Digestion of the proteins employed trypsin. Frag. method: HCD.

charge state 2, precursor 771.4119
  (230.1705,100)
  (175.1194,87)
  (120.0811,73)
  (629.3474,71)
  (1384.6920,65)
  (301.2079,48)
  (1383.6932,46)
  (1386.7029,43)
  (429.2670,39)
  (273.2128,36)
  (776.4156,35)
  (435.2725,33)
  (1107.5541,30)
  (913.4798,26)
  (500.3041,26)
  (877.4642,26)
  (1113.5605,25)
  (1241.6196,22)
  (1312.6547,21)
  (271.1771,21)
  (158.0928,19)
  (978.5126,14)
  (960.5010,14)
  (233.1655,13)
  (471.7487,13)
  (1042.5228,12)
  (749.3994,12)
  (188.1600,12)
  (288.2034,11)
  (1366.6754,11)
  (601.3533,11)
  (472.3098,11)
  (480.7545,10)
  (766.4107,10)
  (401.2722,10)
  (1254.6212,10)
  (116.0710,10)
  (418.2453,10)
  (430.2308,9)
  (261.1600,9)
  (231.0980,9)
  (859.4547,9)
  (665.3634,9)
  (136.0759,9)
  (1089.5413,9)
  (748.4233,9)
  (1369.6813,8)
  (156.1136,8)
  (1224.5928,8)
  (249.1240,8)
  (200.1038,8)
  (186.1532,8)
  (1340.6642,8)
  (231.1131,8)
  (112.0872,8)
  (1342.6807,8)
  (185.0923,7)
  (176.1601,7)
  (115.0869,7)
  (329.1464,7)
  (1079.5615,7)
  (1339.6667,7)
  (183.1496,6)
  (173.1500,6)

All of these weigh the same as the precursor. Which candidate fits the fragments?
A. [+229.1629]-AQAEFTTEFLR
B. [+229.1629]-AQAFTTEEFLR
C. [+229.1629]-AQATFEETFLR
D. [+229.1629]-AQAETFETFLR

Chosen: A ([+229.1629]-AQAEFTTEFLR). Matching the b and y ions to the spectrum gives 18 for A, 13 for B, 15 for C and 15 for D.

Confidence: 0.99
What each peak is: 112.0872: immonium R-17, 120.0811: immonium F, 158.0928: y1-17, 175.1194: y1, 200.1038: internal QA, 230.1705: intact tag, 231.0980: internal TE, 231.1131: internal FT-18, 233.1655: internal FL-28, 249.1240: internal FT, 261.1600: internal FL, 271.1771: y2-17, 273.2128: a1, 288.2034: y2, 301.2079: b1, 329.1464: internal QAE, 401.2722: a2, 418.2453: y3-17, 429.2670: b2, 435.2725: y3, 472.3098: a3, 500.3041: b3, 601.3533: a4, 629.3474: b4, 665.3634: y5, 748.4233: a5, 766.4107: y6, 776.4156: b5, 859.4547: b6-18, 877.4642: b6, 913.4798: y7, 960.5010: b7-18, 978.5126: b7, 1042.5228: y8, 1079.5615: a8, 1089.5413: b8-18, 1107.5541: b8, 1113.5605: y9, 1224.5928: y10-17, 1241.6196: y10, 1254.6212: b9